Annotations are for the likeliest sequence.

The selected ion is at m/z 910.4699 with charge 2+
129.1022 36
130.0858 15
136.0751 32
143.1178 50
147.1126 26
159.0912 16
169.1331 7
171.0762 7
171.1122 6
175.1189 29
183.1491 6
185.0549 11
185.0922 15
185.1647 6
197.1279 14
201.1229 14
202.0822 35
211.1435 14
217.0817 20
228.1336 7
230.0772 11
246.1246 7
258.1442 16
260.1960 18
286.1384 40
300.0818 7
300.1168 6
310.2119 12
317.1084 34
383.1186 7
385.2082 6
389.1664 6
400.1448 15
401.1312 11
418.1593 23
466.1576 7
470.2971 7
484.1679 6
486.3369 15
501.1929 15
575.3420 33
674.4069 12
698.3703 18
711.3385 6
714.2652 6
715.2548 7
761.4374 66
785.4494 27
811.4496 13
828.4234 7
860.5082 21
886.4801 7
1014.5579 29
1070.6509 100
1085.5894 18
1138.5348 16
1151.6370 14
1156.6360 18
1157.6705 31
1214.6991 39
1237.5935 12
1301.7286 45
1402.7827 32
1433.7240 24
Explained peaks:
y10 1070.6509
y7 761.4374
y13 1301.7286
y12 1214.6991
y1-18 129.1022
b2 202.0822
b3 317.1084
y5 575.3420
y14 1402.7827
y11 1157.6705
y1 147.1126
b4 418.1593
y8 860.5082
int. DT 217.0817
y2 260.1960
int. SP 185.0922
b5-18 501.1929
y1-17 130.0858
b4-18 400.1448
int. PL 211.1435
y6 674.4069
int. PLV 310.2119
b4-17 401.1312
b2-17 185.0549
int. ND 230.0772
b3-17 300.0818
y4-18 470.2971
int. PL-28 183.1491
int. SVSD 389.1664
Candidate: SNDTTSGSPLVSVSDIIK
Conf.: 99%
Alternatives: none
Mods: none; Elemental formula: C76H130N20O31; Calculated monoisotopic mass: 1818.9211 Da; Explained intensity: 58%; Bond coverage: 13 of 17; Organism: Phaeodactylum tricornutum; Residues whose order the peaks leave open: S1-N2, P9-L10, S14-I16

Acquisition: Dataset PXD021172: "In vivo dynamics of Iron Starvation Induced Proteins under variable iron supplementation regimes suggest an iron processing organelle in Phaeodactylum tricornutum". Material from Phaeodactylum tricornutum was analysed. Proteolysis was carried out with trypsin. Spectra were acquired on Q Exactive Plus.